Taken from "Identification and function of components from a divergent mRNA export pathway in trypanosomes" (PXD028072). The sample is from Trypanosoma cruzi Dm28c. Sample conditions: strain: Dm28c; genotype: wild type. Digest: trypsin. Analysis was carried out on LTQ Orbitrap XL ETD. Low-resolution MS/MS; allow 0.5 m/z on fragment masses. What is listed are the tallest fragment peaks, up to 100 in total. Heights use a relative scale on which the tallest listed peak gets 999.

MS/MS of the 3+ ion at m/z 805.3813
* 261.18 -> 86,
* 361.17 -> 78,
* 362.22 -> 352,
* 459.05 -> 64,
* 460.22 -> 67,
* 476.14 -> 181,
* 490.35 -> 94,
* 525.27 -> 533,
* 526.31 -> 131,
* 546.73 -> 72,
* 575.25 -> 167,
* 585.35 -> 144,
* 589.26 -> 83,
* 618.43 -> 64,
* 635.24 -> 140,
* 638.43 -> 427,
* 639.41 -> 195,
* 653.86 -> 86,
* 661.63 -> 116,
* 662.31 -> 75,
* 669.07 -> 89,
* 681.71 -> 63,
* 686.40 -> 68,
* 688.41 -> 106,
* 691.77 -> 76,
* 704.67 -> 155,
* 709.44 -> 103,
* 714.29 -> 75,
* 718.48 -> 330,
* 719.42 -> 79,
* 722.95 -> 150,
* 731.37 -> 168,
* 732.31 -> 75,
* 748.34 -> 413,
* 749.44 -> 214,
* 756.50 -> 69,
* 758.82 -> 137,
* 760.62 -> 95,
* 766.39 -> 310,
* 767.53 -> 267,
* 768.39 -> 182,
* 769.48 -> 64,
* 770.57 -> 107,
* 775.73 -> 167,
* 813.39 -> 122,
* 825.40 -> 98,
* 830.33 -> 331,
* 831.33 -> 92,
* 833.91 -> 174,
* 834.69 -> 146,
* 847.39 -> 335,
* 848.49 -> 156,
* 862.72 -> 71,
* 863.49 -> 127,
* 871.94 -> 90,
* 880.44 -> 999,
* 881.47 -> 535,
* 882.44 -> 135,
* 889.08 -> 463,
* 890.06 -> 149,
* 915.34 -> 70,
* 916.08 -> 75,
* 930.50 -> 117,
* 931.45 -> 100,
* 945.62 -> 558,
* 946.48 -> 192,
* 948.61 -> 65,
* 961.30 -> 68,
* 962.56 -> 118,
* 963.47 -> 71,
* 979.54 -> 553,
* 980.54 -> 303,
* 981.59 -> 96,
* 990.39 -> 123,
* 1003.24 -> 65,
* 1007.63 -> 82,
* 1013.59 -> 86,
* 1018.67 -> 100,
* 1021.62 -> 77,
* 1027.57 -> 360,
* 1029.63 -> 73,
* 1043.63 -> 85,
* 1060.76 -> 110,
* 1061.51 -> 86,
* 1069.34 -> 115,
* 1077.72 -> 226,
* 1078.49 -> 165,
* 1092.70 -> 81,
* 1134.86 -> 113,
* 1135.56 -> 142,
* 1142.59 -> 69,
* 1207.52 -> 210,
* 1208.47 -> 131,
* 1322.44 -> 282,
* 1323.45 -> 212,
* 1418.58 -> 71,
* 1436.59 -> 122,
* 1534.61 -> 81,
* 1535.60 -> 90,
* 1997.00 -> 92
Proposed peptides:
- YNNENIVC(cam)AEDIVNQIYTGGK (very high)
Modified residues: carbamidomethylation on C8; Molecular formula: C103H160N28O37S; Share of listed intensity explained: 65%; Source protein: 60S ribosomal protein L7 (TCDM_01378, V5DR72)
Peak assignments: 261.18 y3 | 362.22 y4 | 490.35 y9^2+ | 525.27 y5 | 526.31 y5 13C | 546.73 y10^2+ | 635.24 b5 | 638.43 y6 | 639.41 y6 13C | 661.63 b11^2+ | 669.07 y12^2+ | 704.67 y13^2+ | 709.44 b12-H2O^2+ | 718.48 b12^2+ | 731.37 b6-NH3 | 732.31 b6-NH3 13C | 748.34 b6 | 749.44 b6 13C | 758.82 b13-H2O^2+ | 766.39 y7 | 830.33 b7-NH3 | 831.33 b7-NH3 13C | 833.91 y15^2+ | 847.39 b7 | 848.49 b7 13C | 863.49 y8-NH3 | 880.44 y8 | 881.47 y8 13C | 889.08 b15^2+ | 945.62 b16^2+ | 962.56 y9-NH3 | 963.47 y9-NH3 13C | 979.54 y9 | 980.54 y9 13C | 990.39 b8-NH3 | 1069.34 y19^2+ | 1077.72 b18^2+ | 1092.70 y10 | 1134.86 b20^2+ | 1207.52 b10 | 1208.47 b10 13C | 1322.44 b11 | 1323.45 b11 13C | 1418.58 b12-NH3 | 1534.61 b13 | 1535.60 b13 13C